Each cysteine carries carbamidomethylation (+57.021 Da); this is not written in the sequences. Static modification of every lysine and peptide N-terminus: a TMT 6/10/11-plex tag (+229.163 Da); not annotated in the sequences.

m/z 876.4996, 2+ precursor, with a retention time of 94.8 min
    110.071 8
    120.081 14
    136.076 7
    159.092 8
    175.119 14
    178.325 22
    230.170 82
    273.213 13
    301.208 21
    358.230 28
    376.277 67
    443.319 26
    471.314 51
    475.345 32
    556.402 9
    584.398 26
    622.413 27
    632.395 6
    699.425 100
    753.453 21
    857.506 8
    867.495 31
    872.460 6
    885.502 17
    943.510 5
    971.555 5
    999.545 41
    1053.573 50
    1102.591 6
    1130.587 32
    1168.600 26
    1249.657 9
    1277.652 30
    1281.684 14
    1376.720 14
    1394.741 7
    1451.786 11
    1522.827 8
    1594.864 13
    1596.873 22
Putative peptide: AGLIDWNMFVK, 99%
Modifications: only the fixed ones | Elemental formula: C77[13C]8H132N16[15N]2O19S | Precursor error: +0.0 ppm | Intensity explained: 87% | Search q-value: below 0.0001 | Taxon: Homo sapiens | Measured neutral mass: 1750.985 Da
Ion assignments: Imm-F = 120.081, Imm-W = 159.092, cleaved tag = 230.170, a1 = 273.213, b1 = 301.208, b2 = 358.230, y1 = 376.277, a3 = 443.319, b3 = 471.314, y2 = 475.345, a4 = 556.402, b4 = 584.398, y3 = 622.413, b5 = 699.425, y4 = 753.453, a6 = 857.506, y5 = 867.495, b6 = 885.502, a7 = 971.555, b7 = 999.545, y6 = 1053.573, a8 = 1102.591, b8 = 1130.587, y7 = 1168.600, a9 = 1249.657, b9 = 1277.652, y8 = 1281.684, b10 = 1376.720, y10 = 1451.786

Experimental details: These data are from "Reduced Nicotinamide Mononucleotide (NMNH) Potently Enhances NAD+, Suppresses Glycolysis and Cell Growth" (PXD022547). The analysed material came from Homo sapiens. Experimental condition: material: cultured cells. Digestion of the proteins employed trypsin. MS/MS on Orbitrap Fusion Lumos, fragmentation by HCD.